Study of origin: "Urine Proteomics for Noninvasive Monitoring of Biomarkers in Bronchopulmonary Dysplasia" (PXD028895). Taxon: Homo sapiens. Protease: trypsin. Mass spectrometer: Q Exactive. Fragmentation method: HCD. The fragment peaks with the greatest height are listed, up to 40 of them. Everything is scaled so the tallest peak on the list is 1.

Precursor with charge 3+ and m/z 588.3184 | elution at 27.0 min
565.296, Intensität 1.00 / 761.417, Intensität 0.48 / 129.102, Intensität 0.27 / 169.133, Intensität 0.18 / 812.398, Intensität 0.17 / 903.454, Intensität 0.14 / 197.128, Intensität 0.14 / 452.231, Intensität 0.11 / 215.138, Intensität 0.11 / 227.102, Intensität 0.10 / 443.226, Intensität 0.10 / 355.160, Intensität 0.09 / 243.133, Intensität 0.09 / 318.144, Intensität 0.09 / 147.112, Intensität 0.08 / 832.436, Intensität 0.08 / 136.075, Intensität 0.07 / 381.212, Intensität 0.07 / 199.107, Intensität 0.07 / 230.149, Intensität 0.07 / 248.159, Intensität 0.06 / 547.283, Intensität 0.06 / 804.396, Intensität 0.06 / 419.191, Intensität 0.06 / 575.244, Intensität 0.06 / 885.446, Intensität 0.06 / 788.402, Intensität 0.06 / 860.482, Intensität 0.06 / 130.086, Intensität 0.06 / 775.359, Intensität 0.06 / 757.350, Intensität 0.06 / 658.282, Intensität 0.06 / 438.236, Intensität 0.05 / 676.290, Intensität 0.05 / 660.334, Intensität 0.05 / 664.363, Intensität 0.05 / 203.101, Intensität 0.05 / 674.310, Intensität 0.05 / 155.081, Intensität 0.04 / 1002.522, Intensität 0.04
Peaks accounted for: [(147.112, "y1 +K"), (248.159, "y2 +T"), (565.296, "y5 +PGY"), (664.363, "y6 +V"), (761.417, "y7 +P"), (381.212, "y7 2+"), (860.482, "y8 +V"), (832.436, "y15 2+"), (197.128, "b2 +VP"), (674.310, "b6"), (775.359, "b7 +T"), (903.454, "b8 +K"), (452.231, "b8 2+"), (1002.522, "b9 +V"), (129.102, "y1-H2O"), (130.086, "y1-NH3"), (230.149, "y2-H2O"), (547.283, "y5-H2O"), (757.350, "b7-H2O"), (885.446, "b8-H2O"), (443.226, "b8-H2O 2+"), (169.133, "a2"), (155.081, "int(PG)"), (199.107, "int(PE-CO)"), (227.102, "int(PE)"), (318.144, "int(PGY)"), (355.160, "int(PEQ)"), (419.191, "int(PGYT)"), (575.244, "int(PEQGY)"), (676.290, "int(PEQGYT)"), (136.075, "Y immonium")]
Suggested sequence: VPEQGYTKVPVPGYTK
Est. probability: 99%
Precursor error: +1.8 ppm | Intensity explained: 85% | Source protein: Small proline-rich protein 3 (SPRR3, Q9UBC9) | Taxon: Homo sapiens | Residues the ladder does not order: E3-Y6, P12-Y14